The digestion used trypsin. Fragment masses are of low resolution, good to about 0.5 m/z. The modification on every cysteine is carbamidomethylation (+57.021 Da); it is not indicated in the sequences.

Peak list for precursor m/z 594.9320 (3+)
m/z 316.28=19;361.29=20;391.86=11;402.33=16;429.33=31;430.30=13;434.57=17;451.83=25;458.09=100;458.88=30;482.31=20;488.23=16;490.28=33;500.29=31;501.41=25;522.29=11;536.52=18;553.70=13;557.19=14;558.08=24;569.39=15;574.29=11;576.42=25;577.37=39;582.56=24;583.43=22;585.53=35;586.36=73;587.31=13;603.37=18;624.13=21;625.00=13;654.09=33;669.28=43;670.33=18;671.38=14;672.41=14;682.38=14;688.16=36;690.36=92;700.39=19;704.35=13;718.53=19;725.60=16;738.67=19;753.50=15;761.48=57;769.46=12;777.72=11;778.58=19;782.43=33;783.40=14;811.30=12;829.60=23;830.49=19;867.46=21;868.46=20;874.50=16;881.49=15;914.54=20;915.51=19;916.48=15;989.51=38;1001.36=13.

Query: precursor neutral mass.
From (m/z − 1.00728) × 3 we get 1781.774 Da.

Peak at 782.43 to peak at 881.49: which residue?
For a gap of 99.06, the match is valine (V), with residue mass 99.07.

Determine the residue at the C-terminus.
Lysine (K)

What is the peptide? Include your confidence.
CFDNHEVVLFEDMK, probability 0.99

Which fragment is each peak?
391.86 y6^2
402.33 b6^2
451.83 b7^2
522.29 y4
558.08 b9^2
624.13 y10^2
669.28 y5
670.33 y5+i
738.67 y12^2
753.50 b12^2
782.43 y6
783.40 y6+i
881.49 y7
1001.36 b8

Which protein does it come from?
B-box type zinc finger protein ncl-1 (CGI_10012198, K1Q9V9), residues 192 to 205 (other genes whose proteins hold it: 1).

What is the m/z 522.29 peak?
The peak at m/z 522.29 is y4: the last 4 residues (EDMK), charge 1+.